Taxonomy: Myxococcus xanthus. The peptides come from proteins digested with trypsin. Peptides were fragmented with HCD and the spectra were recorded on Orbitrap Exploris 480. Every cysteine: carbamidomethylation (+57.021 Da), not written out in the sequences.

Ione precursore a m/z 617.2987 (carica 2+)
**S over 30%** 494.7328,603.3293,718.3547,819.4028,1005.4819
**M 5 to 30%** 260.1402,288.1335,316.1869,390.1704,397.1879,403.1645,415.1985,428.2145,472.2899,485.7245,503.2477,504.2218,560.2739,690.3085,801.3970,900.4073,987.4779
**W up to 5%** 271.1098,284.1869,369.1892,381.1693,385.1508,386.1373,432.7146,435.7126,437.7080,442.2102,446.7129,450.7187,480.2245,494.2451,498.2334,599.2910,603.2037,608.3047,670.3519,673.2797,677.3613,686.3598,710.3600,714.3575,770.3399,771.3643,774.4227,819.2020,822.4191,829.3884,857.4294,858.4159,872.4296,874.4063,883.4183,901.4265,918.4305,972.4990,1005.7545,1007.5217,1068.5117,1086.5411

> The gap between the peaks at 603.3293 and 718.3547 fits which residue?
Gap of 115.0254 observed, consistent with residue mass 115.0269 for aspartate (D).

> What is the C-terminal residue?
S, that is, serine.

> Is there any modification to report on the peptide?
None to report.

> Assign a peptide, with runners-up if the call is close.
EVWTDMRPLS (prob. 99%)

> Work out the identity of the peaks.
y3 +PLS = 316.1869; y4 +R = 472.2899; y5 +M = 603.3293; y6 +D = 718.3547; y7 +T = 819.4028; y8 +W = 1005.4819; y8 2+ = 503.2477; b3 +EVW = 415.1985; y7-H2O = 801.3970; y8-H2O = 987.4779; y8-H2O 2+ = 494.2451; y8-NH3 2+ = 494.7328; y9-H2O = 1086.5411; b3-H2O = 397.1879; b4-H2O = 498.2334; b7-H2O = 900.4073; precursor-H2O 2+ = 608.3047; int. WT-CO = 260.1402; int. WT = 288.1335; int. WTD-H2O = 385.1508; int. WTD = 403.1645; int. TDMR = 504.2218

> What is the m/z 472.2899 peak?
m/z 472.2899, ion y4, the last 4 residues (RPLS), charge 1+.

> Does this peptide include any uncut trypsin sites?
None were missed.

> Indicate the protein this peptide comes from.
Antibiotic synthesis protein MbtH (BHS09_15075, A0A4Y6DGP1), residues 52 to 61.